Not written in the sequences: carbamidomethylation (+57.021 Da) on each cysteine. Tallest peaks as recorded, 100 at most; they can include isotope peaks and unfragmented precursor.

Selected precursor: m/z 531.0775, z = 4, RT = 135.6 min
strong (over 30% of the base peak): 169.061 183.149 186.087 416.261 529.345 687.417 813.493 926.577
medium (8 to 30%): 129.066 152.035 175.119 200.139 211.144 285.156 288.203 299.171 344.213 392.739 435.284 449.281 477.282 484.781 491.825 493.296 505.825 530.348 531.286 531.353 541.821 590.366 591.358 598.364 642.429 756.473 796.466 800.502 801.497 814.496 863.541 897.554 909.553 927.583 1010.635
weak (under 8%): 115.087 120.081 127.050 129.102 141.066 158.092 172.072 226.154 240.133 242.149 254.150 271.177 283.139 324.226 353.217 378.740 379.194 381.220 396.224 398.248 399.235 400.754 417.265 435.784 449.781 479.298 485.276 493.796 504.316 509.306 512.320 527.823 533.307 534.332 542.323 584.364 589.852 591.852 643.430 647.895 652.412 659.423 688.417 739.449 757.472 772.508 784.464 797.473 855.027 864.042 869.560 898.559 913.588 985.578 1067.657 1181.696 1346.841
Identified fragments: 175.119 (y1 +R), 288.203 (y2 +L), 416.261 (y3 +Q), 529.345 (y4 +L), 642.429 (y5 +L), 756.473 (y6 +N), 378.740 (y6 2+), 813.493 (y7 +G), 926.577 (y8 +L), 1346.841 (y12), 863.541 (y16 2+), 186.087 (b2 +GQ), 299.171 (b3 +L), 396.224 (b4 +P), 985.578 (b10), 493.296 (b10 2+), 541.821 (b11 2+ +P), 598.364 (b12 2+ +I), 398.248 (y3-H2O), 399.235 (y3-NH3), 512.320 (y4-NH3), 739.449 (y6-NH3), 796.466 (y7-NH3), 909.553 (y8-NH3), 855.027 (y16-NH3 2+), 169.061 (b2-NH3), 379.194 (b4-NH3), 484.781 (b10-NH3 2+), 533.307 (b11-NH3 2+), 589.852 (b12-NH3 2+), 158.092 (a2), 271.177 (a3), 172.072 (internal GN), 183.149 (internal LP-CO), 211.144 (internal LP), 226.154 (internal PK), 242.149 (internal QL), 285.156 (internal LGN), 324.226 (internal LPI), 477.282 (internal PPGPK), 590.366 (internal PGPKPL), 417.265 (y3 isotope), 493.796 (b10 2+ isotope), 530.348 (y4 isotope), 531.353 (y4 2nd isotope), 542.323 (b11 2+ isotope), 643.430 (y5 isotope), 757.472 (y6 isotope), 797.473 (y7-NH3 isotope), 814.496 (y7 isotope), 864.042 (y16 2+ isotope), 927.583 (y8 isotope)
Sequences that fit:
1. GQLPPGPKPLPILGNLLQLR (prob. 99%)
Calculated mass: 2120.2834 Da | Precursor mass error: -1.2 ppm | Bonds covered: 14 of 19 | From protein: Cytochrome P450 2F2 (Cyp2f2, P33267) | Residues: 28-47 | Organism: Mus musculus | Residues whose order the peaks leave open: G1-Q2, P5-K8, P9-L10

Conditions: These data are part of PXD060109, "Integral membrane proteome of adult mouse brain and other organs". Origin (species): Mus musculus. Label-free quantitative proteomics of integral membrane fractions from brain and other organs of adult wild-type mice, used to compare the abundance of calcium transport systems (PMCA, NCX, SERCA) across tissues. There is one run per tissue. The sample: genotype: wild type; material: lung; extract: integral membrane fraction (carbonate-extracted); time: adult. Proteins were proteolysed with trypsin.